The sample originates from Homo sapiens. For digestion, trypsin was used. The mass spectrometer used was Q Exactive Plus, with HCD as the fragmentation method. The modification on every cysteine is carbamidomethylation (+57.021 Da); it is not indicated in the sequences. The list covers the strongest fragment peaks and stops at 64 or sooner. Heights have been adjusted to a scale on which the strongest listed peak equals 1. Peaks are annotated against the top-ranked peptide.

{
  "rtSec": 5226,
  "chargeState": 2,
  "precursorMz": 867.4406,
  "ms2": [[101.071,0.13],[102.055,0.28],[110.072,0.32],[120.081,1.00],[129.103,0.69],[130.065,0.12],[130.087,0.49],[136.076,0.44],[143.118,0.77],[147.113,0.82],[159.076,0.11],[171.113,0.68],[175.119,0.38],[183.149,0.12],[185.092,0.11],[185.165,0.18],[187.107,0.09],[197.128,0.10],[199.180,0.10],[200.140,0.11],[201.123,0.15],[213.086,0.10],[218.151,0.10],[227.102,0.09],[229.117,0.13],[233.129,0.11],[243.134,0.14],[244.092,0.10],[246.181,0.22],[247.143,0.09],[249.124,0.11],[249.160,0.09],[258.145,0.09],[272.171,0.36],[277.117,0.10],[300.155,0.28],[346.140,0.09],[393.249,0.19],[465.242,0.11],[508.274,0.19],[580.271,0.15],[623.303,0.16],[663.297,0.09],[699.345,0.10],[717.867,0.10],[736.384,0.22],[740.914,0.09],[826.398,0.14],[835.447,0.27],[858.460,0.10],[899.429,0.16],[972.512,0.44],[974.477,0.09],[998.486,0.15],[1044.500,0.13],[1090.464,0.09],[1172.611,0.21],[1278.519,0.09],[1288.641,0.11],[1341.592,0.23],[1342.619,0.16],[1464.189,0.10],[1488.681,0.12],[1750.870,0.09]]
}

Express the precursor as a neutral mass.
1732.867 Da, from (m/z − 1.00728) × 2.

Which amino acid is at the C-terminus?
Lysine, K.

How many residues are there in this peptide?
Number of residues: 15.

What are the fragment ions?
147.113 is y1; 246.181 is y2; 393.249 is y3; 508.274 is y4; 623.303 is y5; 736.384 is y6; 835.447 is y7; 972.512 is y8; 717.867 is y12^2; 171.113 is b2; 300.155 is b3; 663.297 is b6; 899.429 is b8; 998.486 is b9; 1488.681 is b13; 129.103 is y1-H2O; 130.087 is y1-NH3; 143.118 is a2; 201.123 is TV internal; 229.117 is LD internal; 243.134 is LE internal; 247.143 is FV internal; 249.124 is EF-CO internal; 277.117 is EF internal; 465.242 is HVLD internal; 102.055 is imm. E; 110.072 is imm. H; 120.081 is imm. F

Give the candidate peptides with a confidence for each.
GLEFDTVHVLDDFVK
Assignment confidence: 99%

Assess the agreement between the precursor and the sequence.
The deviation from the calculated m/z of 867.4409 is -0.3 ppm.

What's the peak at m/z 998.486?
The peak at m/z 998.486 comes from b9, that is, the first 9 residues (GLEFDTVHV), charge 1+.